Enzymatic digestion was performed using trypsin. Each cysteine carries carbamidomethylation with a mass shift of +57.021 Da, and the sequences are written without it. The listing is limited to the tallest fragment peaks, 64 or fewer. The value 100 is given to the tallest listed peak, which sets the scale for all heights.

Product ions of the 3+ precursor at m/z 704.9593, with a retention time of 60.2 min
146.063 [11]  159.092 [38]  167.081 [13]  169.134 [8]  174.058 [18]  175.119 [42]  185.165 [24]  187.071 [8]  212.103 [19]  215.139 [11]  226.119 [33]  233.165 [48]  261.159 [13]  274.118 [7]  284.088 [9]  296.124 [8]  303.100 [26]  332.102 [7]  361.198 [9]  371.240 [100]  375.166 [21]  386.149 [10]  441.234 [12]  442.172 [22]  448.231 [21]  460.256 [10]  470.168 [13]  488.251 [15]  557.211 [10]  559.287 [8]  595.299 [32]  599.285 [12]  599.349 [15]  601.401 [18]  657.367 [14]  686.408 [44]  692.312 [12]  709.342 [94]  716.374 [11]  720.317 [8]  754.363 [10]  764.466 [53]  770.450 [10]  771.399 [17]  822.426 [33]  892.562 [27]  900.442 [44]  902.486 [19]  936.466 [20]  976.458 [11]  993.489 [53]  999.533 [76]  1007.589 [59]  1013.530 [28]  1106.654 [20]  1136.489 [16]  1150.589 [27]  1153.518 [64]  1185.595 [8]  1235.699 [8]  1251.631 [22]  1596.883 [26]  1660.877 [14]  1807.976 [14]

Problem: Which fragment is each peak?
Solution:
175.12  y1 +R
361.20  y2 +W
448.23  y3 +S
595.30  y4 +F
709.34  y5 +N
822.43  y6 +I
936.47  y7 +N
993.49  y8 +G
1153.52  y9 +C
187.07  b2 +EG
692.31  y5-NH3
976.46  y8-NH3
1136.49  y9-NH3
284.09  b3-H2O
470.17  b4-H2O
332.10  internal-CGN
386.15  internal-CPQ
557.21  internal-PQCGN
159.09  imm. W

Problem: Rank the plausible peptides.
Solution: EGDWSCPQCGNINFSWR
P(correct): 99%
Runners-up: none close
Probably mixed in: IVPYNLAGVGEPSEPTELVK, charge 3, m/z 704.71; its peaks: y6 686.41, y8 902.49, y9 999.53, y11 1185.60